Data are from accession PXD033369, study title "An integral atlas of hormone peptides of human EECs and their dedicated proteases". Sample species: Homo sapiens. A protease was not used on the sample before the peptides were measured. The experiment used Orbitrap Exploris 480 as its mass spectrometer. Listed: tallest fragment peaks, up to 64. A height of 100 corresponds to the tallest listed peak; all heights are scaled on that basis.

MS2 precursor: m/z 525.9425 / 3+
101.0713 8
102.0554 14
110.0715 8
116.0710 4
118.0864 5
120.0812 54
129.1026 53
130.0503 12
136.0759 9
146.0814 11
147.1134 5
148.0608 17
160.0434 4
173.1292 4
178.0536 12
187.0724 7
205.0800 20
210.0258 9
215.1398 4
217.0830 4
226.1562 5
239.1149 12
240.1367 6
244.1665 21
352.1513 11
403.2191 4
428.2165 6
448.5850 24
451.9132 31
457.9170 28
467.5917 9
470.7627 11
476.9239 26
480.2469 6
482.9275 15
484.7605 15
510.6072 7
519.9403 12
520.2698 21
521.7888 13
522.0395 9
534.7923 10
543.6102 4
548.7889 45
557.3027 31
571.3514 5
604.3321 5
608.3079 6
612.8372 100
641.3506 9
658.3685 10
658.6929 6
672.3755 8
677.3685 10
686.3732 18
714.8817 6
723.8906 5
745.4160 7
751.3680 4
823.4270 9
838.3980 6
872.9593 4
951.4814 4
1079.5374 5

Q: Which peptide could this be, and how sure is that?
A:
- [Gln->pyro-Glu]-QRLRC[Carbamidomethyl]ASIQKFGE [high]

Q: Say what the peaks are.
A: 148.0608 -> y1 | 205.0800 -> y2 | 352.1513 -> y3 | 480.2469 -> y4 | 608.3079 -> y5 | 428.2165 -> b7++ | 484.7605 -> b8++ | 548.7889 -> b9++ | 612.8372 -> b10++ | 686.3732 -> b11++ | 714.8817 -> b12++ | 130.0503 -> y1-H2O | 187.0724 -> y2-H2O | 723.8906 -> y12-H2O++ | 751.3680 -> b6-NH3 | 838.3980 -> b7-NH3 | 951.4814 -> b8-NH3 | 1079.5374 -> b9-NH3 | 677.3685 -> b11-H2O++ | 519.9403 -> precursor-H2O+++ | 520.2698 -> precursor-NH3+++ | 101.0713 -> Imm-Q | 102.0554 -> Imm-E | 120.0812 -> Imm-F

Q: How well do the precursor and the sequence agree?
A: The deviation from the calculated m/z of 525.9402 is +4.4 ppm.